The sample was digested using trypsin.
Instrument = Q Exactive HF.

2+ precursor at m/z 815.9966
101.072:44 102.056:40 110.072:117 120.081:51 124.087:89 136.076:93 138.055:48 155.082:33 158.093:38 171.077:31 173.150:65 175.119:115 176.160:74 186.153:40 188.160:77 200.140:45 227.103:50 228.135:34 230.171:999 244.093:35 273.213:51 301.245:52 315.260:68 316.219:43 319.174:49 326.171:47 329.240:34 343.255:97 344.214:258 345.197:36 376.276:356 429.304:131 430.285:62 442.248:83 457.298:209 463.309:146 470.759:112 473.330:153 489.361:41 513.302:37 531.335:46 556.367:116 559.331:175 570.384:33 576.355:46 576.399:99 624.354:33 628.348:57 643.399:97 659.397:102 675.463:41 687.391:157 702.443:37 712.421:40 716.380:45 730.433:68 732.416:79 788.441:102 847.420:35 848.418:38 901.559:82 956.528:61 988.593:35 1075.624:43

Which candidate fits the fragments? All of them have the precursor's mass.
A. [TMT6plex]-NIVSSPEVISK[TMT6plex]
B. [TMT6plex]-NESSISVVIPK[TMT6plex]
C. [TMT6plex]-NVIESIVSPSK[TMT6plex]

Select A ([TMT6plex]-NIVSSPEVISK[TMT6plex]). How many b and y ions does each candidate match? 13 for A, 4 for B and 6 for C.

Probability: 99%
Fragment matches:
| m/z | ion |
|---|---|
| 376.276 | y1 |
| 463.309 | y2 |
| 576.399 | y3 |
| 675.463 | y4 |
| 901.559 | y6 |
| 988.593 | y7 |
| 1075.624 | y8 |
| 344.214 | b1 |
| 457.298 | b2 |
| 556.367 | b3 |
| 643.399 | b4 |
| 730.433 | b5 |
| 956.528 | b7 |
| 712.421 | b5-H2O |
| 316.219 | a1 |
| 429.304 | a2 |
| 326.171 | PEV internal |
| 102.056 | E immonium |
| 230.171 | tag ion |